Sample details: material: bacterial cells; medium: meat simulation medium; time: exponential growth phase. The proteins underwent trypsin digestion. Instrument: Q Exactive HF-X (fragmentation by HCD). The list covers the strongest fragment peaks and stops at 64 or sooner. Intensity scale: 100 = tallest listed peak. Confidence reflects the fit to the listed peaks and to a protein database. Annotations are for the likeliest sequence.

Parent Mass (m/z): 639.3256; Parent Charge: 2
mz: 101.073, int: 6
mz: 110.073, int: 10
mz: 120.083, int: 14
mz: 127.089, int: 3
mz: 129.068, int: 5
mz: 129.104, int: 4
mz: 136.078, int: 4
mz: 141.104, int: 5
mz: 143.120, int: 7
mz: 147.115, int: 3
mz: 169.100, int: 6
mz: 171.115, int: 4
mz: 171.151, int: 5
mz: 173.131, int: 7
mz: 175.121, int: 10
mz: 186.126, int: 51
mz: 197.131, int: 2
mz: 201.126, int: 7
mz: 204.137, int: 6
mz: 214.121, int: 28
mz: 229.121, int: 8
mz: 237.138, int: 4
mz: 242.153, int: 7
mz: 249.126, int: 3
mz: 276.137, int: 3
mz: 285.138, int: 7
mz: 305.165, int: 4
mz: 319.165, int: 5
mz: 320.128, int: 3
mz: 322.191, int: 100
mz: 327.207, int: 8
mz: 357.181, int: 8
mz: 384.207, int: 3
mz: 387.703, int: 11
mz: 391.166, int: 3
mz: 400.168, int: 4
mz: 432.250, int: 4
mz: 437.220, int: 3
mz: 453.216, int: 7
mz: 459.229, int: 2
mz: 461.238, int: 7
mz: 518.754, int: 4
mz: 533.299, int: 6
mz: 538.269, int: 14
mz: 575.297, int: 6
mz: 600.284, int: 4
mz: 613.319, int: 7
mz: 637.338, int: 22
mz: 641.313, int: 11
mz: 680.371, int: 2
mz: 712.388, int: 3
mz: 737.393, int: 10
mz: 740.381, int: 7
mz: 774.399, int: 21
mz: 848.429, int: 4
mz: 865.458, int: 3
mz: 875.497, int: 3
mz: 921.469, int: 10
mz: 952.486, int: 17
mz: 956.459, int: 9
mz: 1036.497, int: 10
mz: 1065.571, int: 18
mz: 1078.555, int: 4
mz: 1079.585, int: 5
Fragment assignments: y2 (322.191), y5 (637.338), y6 (774.399), y4 (538.269), imm F (120.083), y6^2 (387.703), b6 (641.313), y7 (921.469), y8 (1036.497), imm H (110.073), y1 (175.121), b9 (956.459), b4 (357.181), internal LD (229.121), internal FH (285.138), internal HVTD (453.216), internal VT-CO (173.131), b3 (242.153), internal VT (201.126), y7^2 (461.238), a6 (613.319), b7 (740.381), a2 (101.073), y9^2 (575.297), b2 (129.068), y8^2 (518.754), y2-NH3 (305.165), internal HV (237.138), internal DFH (400.168), a7 (712.388), y3 (437.220), internal FHV (384.207)
Proposed sequence: GALDFHVTDFR [confident, 99%]
Elemental formula: C58H84N16O17; Calculated monoisotopic mass: 1276.6200 Da; Mass error: +13.0 ppm; Cleavages seen: 9 of 10; Observed mass: 1276.637 Da
Looks chimeric with: NVLSQGFTLDGK, charge 2, m/z 639.85; its peaks: y1 (147.115), y2 (204.137), b2 (214.121), y3 (319.165), b3 (327.207), y4 (432.250), y5 (533.299), y6 (680.371), y7 (737.393), y8 (865.458), y9 (952.486), y10 (1065.571)